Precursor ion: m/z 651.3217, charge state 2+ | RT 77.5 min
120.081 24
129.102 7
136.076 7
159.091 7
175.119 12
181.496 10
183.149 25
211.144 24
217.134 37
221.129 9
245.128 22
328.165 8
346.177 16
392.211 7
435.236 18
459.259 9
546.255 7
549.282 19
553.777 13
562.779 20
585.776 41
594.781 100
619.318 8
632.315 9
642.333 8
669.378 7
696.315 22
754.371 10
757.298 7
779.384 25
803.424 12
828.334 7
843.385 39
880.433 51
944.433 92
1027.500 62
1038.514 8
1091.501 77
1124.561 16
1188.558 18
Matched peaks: 175.12 (y1), 435.24 (y3), 549.28 (y4), 696.32 (y5), 843.39 (y6), 944.43 (y7), 1091.50 (y8), 546.26 (y8(2+)), 1188.56 (y9), 594.78 (y9(2+)), 211.14 (b2), 459.26 (b4), 632.32 (y5-CH4SO), 779.38 (y6-CH4SO), 880.43 (y7-CH4SO), 1027.50 (y8-CH4SO), 1124.56 (y9-CH4SO), 562.78 (y9-CH4SO(2+)), 585.78 (y9-H2O(2+)), 183.15 (a2), 217.13 (int PF-CO), 245.13 (int PF), 328.17 (int PFT-H2O), 346.18 (int PFT), 120.08 (imm. F), 136.08 (imm. Y)
Peptide call: LPFTFM[Oxidation]NPYR
Est. probability: 99%
Modified residues: oxidation on M6 | Elemental formula: C62H88N14O15S | Calculated monoisotopic mass: 1300.6274 Da | Precursor mass error: +1.1 ppm | Share of listed intensity explained: 87% | Bonds covered: 8 of 9 | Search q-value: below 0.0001 | Protein: NADH-ubiquinone reductase complex 1 MLRQ subunit (TGME49_306670, A0A125YY21) | Protein's organism: Toxoplasma gondii | Precursor neutral mass: 1300.629 Da

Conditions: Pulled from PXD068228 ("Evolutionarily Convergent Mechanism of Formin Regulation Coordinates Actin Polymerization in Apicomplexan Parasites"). organism=Toxoplasma gondii ME49. Bead-bound proteins boiled in reducing buffer, partly separated on 12% Bis-Tris gel, Coomassie-stained, excised, reduced, alkylated, trypsin-digested in gel; 2 h C18 nanoLC on Orbitrap Eclipse, data-dependent HCD MS2. Experimental condition: strain: ME49; extract: in-gel tryptic digest. Proteolysis was carried out with trypsin. Measured on Orbitrap Eclipse.